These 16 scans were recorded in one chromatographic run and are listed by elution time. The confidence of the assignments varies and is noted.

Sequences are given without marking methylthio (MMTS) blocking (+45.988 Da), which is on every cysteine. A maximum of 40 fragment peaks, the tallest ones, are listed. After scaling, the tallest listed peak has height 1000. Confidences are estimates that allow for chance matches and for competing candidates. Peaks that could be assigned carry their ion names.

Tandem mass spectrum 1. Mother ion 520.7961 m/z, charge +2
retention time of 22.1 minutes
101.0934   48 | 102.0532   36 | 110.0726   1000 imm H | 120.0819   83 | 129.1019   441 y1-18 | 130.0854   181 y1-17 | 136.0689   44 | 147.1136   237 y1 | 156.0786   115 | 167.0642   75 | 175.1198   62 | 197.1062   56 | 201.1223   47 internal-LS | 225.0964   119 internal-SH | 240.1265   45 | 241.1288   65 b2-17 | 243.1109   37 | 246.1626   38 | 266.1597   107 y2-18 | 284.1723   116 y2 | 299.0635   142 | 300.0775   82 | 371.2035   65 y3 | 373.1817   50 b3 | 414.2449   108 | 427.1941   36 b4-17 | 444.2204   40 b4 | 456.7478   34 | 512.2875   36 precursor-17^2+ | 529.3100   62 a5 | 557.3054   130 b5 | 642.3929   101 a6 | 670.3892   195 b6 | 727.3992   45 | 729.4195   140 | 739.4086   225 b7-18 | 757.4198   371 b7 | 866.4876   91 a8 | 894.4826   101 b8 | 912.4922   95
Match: TRDAILSHK
Assignment confidence: 99%
Precursor mass error: +0.2 ppm | Bond coverage: 6 of 8 | Residues the ladder does not order: T1-D3

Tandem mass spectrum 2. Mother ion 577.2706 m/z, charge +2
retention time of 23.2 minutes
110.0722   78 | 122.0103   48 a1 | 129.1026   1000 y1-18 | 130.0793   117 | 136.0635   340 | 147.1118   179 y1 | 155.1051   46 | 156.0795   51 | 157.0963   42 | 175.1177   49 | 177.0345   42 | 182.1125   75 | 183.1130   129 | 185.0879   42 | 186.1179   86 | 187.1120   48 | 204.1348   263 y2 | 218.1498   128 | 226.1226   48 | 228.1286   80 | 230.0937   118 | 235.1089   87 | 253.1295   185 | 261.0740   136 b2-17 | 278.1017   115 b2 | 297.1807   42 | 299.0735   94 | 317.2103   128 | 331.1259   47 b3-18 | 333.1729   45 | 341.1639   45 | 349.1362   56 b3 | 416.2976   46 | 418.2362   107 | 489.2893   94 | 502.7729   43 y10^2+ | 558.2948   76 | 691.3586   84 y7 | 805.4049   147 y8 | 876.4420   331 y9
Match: CKANSDATLGK
Assignment confidence: 99%
Precursor mass error: -0.1 ppm | Bond coverage: 6 of 10 | Residues the ladder does not order: S5-L9

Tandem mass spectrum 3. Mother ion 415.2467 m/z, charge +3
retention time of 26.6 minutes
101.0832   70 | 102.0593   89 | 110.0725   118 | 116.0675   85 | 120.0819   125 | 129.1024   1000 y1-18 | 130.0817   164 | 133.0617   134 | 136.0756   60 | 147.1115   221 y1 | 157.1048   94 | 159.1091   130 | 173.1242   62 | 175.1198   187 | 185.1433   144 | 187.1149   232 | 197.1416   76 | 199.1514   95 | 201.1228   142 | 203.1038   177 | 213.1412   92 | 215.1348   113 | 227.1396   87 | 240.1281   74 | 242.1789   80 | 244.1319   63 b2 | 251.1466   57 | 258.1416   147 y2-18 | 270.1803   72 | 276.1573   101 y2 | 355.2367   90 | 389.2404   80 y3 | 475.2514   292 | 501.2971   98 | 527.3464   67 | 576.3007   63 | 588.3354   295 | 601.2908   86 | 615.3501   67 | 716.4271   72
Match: KDKQEIIIEK
Assignment confidence: 90%
Precursor mass error: -0.1 ppm | Bond coverage: 4 of 9 | Residues the ladder does not order: K1-D2, K3-I7

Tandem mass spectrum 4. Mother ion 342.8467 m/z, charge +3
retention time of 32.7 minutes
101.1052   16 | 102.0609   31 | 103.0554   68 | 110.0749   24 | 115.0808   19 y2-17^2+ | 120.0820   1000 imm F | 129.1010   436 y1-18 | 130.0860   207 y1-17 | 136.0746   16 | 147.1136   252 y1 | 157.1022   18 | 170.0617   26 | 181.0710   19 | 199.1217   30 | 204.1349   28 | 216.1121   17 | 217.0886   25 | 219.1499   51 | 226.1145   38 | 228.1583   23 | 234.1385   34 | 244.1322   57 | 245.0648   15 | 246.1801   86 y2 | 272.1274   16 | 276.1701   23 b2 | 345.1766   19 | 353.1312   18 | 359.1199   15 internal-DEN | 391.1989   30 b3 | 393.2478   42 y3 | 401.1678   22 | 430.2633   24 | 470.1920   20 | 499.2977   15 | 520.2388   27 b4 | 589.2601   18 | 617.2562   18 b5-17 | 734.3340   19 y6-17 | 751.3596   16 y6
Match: FKDENFVK
Assignment confidence: 99%
Precursor mass error: +0.1 ppm | Bond coverage: 6 of 7 | Residues the ladder does not order: F1-K2

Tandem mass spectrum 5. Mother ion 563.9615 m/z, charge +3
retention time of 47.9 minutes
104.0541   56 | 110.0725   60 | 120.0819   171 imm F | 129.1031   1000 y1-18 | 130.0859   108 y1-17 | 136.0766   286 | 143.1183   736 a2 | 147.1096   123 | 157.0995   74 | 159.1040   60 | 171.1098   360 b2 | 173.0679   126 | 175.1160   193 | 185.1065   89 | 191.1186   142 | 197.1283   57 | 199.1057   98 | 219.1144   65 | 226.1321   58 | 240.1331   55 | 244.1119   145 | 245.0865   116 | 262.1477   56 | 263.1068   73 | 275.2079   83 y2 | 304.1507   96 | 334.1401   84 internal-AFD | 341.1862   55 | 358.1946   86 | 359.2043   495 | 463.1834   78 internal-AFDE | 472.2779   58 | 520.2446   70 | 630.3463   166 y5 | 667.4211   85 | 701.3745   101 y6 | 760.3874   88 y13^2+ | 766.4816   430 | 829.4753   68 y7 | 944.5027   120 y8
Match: AVAFDEIDKAPEEKK
Assignment confidence: 90%
Precursor mass error: +0.3 ppm | Bond coverage: 6 of 14 | Residues the ladder does not order: A1-V2, A3-I7, P11-E13

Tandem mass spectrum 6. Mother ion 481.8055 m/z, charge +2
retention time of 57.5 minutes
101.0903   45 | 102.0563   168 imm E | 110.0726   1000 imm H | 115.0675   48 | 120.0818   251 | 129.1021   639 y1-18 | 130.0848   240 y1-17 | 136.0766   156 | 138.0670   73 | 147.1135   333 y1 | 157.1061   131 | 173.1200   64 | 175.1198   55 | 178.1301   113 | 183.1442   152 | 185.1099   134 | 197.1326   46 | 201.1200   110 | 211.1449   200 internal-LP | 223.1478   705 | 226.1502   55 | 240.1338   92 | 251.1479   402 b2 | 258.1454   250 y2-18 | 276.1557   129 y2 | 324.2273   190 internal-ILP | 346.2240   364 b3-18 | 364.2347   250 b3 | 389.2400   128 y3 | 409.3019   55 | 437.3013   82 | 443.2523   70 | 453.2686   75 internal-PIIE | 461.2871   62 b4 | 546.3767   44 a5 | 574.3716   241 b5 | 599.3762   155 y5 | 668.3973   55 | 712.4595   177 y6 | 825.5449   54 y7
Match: HILPIIEK
Assignment confidence: 99%
Precursor mass error: +0.4 ppm | Bond coverage: 7 of 7 | Residues the ladder does not order: none

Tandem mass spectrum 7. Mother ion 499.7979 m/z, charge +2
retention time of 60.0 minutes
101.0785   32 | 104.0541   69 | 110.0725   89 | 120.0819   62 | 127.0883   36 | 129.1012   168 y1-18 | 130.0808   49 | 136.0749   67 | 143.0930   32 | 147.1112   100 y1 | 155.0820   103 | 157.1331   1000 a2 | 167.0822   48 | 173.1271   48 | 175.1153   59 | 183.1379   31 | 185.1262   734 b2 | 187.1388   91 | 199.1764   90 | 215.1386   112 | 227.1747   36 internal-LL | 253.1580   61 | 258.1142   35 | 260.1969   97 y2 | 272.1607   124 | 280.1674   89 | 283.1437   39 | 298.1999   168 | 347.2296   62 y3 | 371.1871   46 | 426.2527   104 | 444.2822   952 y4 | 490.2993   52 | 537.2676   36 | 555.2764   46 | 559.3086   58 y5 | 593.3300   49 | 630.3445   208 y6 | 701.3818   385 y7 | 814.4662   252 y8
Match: ALLAADPSLK
Assignment confidence: 99%
Precursor mass error: +0.5 ppm | Bond coverage: 8 of 9 | Residues the ladder does not order: A1-L2

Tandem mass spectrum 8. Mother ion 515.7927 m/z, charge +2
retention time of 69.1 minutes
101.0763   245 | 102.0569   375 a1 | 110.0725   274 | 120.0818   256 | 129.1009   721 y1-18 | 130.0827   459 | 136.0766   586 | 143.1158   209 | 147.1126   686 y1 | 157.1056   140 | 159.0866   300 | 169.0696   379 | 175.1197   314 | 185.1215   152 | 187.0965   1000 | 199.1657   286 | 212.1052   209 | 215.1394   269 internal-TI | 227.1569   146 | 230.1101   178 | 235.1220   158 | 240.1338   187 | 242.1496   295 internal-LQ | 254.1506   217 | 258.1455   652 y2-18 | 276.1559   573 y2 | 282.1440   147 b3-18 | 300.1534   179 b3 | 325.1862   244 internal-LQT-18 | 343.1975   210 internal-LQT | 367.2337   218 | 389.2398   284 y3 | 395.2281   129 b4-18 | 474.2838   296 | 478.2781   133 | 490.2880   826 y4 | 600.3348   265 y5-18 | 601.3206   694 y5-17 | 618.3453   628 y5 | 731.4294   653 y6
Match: EGLLQTIEK
Assignment confidence: 99%
Precursor mass error: +0.2 ppm | Bond coverage: 6 of 8 | Residues the ladder does not order: E1-L3

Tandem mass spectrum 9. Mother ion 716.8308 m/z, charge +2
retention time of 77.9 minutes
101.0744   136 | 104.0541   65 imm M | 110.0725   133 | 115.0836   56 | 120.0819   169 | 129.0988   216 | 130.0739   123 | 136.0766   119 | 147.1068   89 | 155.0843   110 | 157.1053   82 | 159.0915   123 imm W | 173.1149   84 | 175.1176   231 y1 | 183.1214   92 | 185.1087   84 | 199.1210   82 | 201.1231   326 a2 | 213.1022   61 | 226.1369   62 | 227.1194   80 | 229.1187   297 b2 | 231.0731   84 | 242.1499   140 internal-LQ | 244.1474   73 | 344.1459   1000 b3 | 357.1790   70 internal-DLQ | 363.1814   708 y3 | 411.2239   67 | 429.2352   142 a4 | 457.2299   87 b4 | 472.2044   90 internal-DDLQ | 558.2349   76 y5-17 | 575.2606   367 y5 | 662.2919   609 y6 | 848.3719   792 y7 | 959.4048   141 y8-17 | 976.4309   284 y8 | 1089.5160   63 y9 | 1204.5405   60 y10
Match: IDDLQWSPDGMR
Assignment confidence: 99%
Precursor mass error: +1.2 ppm | Bond coverage: 8 of 11 | Residues the ladder does not order: I1-D2, P8-D9, G10-M11

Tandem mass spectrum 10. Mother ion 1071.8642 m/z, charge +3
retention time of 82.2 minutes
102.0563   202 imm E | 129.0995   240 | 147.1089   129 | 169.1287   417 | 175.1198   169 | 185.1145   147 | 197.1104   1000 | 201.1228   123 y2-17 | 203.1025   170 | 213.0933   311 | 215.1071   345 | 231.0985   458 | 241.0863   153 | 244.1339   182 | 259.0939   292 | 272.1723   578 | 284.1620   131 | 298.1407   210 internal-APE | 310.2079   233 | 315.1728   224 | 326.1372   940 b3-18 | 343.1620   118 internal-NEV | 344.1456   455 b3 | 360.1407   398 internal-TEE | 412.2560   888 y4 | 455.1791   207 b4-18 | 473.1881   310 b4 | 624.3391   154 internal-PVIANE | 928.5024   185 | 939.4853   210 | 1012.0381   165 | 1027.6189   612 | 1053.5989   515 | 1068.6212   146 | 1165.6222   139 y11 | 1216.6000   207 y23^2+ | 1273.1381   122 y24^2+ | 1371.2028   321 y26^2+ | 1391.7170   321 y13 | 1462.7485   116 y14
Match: (+42.01)-ATEEPVIANEVVEEQAAPEPVKDEANPPAK
Assignment confidence: 90%
Precursor mass error: -0.5 ppm | Bond coverage: 8 of 29 | Residues the ladder does not order: A1-E3, P5-V6, A8-A16, P18-E19, P20-N26, P27-K30

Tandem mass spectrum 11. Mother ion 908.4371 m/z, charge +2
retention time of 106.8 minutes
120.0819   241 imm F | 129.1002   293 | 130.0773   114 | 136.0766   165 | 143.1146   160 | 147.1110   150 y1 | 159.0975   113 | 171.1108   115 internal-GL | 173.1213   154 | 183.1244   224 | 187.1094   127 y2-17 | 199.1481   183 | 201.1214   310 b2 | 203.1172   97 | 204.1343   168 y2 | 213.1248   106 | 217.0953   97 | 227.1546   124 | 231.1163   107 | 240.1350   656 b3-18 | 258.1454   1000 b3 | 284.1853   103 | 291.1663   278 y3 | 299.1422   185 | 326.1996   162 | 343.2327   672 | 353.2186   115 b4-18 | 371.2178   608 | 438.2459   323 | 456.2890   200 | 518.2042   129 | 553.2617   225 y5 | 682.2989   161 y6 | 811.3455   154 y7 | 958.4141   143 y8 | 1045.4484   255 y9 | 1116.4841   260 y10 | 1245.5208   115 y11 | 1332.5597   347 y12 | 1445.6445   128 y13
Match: LSGLLSEASFEEDFSGK
Assignment confidence: 99%
Precursor mass error: +1.2 ppm | Bond coverage: 14 of 16 | Residues the ladder does not order: L1-S2, D13-F14

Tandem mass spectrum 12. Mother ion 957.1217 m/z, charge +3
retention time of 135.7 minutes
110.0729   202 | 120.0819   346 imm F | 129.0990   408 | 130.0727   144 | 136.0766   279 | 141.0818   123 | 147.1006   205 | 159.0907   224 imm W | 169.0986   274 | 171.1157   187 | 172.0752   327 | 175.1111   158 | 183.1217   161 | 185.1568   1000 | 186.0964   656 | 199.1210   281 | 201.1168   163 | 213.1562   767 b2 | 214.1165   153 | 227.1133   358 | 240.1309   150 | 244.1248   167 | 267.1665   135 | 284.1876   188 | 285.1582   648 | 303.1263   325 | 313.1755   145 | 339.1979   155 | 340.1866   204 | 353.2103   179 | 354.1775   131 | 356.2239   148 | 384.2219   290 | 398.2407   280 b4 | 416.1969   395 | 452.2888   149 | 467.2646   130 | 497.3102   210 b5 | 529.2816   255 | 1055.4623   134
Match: IVANVVGTPELFSEWKEEM(+15.99)EMMAGR
Assignment confidence: 30%
Other possibilities: IVANVVGTPELFSEWKEEMEM(+15.99)MAGR (confidence 15%); IVANVVGTPELFSEWKEEMEMM(+15.99)AGR (confidence 10%)
The peaks do not settle the modification site.

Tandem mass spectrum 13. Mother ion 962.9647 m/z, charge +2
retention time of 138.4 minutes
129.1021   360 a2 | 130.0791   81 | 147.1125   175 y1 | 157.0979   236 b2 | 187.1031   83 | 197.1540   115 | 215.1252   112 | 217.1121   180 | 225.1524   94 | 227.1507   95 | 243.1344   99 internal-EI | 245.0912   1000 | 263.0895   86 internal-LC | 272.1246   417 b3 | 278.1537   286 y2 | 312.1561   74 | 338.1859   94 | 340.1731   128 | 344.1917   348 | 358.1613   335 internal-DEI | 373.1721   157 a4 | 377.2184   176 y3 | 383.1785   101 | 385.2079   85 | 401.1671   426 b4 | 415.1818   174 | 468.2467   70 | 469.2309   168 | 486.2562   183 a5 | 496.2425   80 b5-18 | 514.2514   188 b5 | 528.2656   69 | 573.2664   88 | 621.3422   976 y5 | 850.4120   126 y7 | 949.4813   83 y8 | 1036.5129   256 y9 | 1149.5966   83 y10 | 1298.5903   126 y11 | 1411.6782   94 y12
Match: GVDEILCISVNDPFVMK
Assignment confidence: 99%
Precursor mass error: +0.2 ppm | Bond coverage: 13 of 16 | Residues the ladder does not order: G1-V2, N11-D12, P13-F14

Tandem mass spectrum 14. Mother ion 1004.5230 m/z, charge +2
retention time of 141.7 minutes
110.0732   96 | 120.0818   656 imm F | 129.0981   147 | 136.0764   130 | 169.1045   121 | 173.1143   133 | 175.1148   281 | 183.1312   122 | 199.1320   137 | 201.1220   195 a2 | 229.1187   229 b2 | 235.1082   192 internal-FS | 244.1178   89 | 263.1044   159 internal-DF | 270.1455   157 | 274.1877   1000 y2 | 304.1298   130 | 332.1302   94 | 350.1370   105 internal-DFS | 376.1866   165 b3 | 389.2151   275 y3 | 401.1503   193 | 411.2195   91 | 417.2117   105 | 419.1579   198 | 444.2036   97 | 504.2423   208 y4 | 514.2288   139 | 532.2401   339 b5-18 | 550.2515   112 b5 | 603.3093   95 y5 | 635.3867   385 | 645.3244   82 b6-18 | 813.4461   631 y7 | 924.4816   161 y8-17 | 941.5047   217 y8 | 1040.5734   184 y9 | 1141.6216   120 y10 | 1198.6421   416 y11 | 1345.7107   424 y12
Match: IDFSSIFGTVQPIVDDVR
Assignment confidence: 99%
Precursor mass error: +0.1 ppm | Bond coverage: 13 of 17 | Residues the ladder does not order: I1-D2, P12-I13, V17-R18

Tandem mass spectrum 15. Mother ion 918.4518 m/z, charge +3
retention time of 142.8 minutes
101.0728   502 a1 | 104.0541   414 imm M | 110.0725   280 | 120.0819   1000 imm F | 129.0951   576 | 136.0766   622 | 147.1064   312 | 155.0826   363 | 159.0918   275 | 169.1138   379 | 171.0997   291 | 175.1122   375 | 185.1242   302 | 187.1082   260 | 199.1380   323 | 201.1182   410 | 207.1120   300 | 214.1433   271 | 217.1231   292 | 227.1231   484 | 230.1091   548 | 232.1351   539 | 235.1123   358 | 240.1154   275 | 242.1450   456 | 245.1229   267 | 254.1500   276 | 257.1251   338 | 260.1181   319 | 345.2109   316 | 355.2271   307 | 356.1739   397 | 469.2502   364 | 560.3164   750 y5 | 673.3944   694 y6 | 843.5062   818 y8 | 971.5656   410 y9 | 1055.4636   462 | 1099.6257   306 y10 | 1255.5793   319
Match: QMTSPETMQQLMTFQQGLLSQLGR
Assignment confidence: 60%

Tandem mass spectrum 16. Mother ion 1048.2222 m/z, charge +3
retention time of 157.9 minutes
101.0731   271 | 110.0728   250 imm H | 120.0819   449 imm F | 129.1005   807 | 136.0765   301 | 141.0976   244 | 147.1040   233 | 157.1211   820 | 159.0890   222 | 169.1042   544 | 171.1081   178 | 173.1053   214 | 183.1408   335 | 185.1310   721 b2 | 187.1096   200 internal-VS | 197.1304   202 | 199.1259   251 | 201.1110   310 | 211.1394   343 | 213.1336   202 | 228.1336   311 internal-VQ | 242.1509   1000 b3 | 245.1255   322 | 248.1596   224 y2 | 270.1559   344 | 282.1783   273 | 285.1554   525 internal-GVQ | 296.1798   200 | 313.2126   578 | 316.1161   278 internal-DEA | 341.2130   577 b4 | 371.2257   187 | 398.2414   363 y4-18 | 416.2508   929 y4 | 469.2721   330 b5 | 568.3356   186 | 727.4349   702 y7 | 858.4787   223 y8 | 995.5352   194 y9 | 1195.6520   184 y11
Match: AIGVQLVSFDEALASADFISLHMPLTPATK
Assignment confidence: 90%
Precursor mass error: +0.9 ppm | Bond coverage: 10 of 29 | Residues the ladder does not order: A1-I2, L6-I19, S20-L21, P24-T26, P27-A28, T29-K30

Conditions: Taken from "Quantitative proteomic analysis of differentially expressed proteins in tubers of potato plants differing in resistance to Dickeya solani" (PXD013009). Sample from Solanum tuberosum. The study compares tuber proteomes of potato cultivars and diploid Solanum hybrid clones that are highly resistant or susceptible to the soft-rot bacterium Dickeya solani. Tubers were wounded and inoculated with bacteria, mock-inoculated with water, or left intact, and sampled 8 hours later for label-free proteomics. Sample conditions: material: tuber tissue. Peptides were generated by digestion with trypsin. These spectra were measured on Q Exactive.